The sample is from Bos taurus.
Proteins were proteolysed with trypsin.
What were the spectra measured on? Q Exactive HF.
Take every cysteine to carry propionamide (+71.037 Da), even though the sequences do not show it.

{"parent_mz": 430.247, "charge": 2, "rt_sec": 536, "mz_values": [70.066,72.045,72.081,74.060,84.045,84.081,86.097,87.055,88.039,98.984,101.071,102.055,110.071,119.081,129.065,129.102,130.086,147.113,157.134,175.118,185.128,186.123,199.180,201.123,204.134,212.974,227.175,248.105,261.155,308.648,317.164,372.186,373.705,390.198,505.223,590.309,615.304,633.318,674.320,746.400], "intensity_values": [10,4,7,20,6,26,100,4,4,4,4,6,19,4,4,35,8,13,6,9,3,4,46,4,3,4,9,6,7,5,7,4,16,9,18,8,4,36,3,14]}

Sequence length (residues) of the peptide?
Residues: 8.

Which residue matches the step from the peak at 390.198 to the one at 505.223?
The gap equals 115.025 and corresponds to aspartate (D), which has a residue mass of 115.027.

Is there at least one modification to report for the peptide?
None.

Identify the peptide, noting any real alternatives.
ILKDEGGK
Probability correct: 99%

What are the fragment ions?
84.05 → imm E-H2O
84.08 → imm K-NH3
86.10 → imm L/I
88.04 → imm D
102.06 → imm E
129.10 → y1-H2O
130.09 → y1-NH3
147.11 → y1
186.12 → y2-H2O
199.18 → a2
204.13 → y2
227.18 → b2
261.16 → y3
308.65 → y6-NH3++
317.16 → y6++
372.19 → y4-H2O
373.71 → y7++
390.20 → y4
505.22 → y5
615.30 → y6-H2O
633.32 → y6
746.40 → y7

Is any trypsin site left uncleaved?
1 missed: after K3.

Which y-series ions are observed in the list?
y1, y2, y3, y4, y5, y6 and y7.